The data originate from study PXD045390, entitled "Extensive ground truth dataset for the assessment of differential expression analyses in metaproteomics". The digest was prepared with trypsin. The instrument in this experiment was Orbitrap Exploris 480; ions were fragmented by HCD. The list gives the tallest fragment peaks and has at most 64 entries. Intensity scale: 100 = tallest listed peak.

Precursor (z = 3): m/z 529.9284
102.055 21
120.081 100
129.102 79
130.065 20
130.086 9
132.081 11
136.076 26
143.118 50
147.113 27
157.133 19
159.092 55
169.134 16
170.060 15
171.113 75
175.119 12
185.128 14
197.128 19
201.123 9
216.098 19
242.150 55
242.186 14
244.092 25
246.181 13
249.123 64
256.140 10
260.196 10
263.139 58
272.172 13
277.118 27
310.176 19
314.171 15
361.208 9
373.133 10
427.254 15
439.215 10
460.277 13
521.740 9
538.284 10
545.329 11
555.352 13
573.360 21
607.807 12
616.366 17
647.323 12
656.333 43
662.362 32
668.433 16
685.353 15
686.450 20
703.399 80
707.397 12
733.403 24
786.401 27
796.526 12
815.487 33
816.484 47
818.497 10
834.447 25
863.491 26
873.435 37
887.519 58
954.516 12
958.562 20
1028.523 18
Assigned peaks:
mz,ion
175.119,y_1
272.172,y_2
662.362,y_6
733.403,y_7
834.447,y_8
1028.523,y_10
607.807,y_11^2
656.333,y_12^2
277.118,b_2
647.323,y_12-H2O^2
249.123,a_2
102.055,imm E
120.081,imm F
136.076,imm Y
159.092,imm W
Call: FEPWGHTAGGYIPR - firm, 99%
Modifications: none; Monoisotopic mass: 1586.7630 Da; Backbone bonds with an ion: 8 of 13; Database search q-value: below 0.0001; Measured neutral mass: 1586.763 Da; Stretches of unproven order: F1-E2, G5-H6, G9-I12
Another precursor seems to contribute: VAALSAAIDVK (2+), giving y_1 147.113, b_2 171.113, b_3 242.150, y_2 246.181, y_3 361.208, y_5 545.329, y_6 616.366, y_7 703.399, y_8 816.484, y_9 887.519, y_10 958.562